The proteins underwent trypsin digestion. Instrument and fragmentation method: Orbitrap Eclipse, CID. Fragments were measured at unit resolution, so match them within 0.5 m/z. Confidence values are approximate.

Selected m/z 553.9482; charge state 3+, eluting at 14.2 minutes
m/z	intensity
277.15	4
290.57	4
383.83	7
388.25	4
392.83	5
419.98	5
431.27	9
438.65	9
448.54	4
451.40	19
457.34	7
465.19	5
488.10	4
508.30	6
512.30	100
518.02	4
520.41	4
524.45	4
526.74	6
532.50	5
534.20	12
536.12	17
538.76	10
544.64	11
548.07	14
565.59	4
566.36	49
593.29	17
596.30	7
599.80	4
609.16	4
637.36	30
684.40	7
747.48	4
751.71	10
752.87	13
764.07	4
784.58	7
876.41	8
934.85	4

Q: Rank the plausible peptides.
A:
* [TMTpro]-C[Carbamidomethyl]AGPGEM[Oxidation]ADK[TMTpro] 99%

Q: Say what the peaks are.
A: 451.40 y1+; 566.36 y2+; 637.36 y3+; 392.83 y4++; 457.34 y5++; 534.20 y7++; 465.19 b1+; 593.29 b3+; 747.48 b5+; 876.41 b6+; 438.65 b6++; 512.30 b7++; 538.76 b8-H2O++; 596.30 b9-H2O++; 508.30 a2+

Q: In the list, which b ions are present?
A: b1, b3, b5, b6 and b7.

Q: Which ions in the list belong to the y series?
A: y1, y2, y3, y4, y5 and y7.

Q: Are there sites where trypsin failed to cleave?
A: None were missed.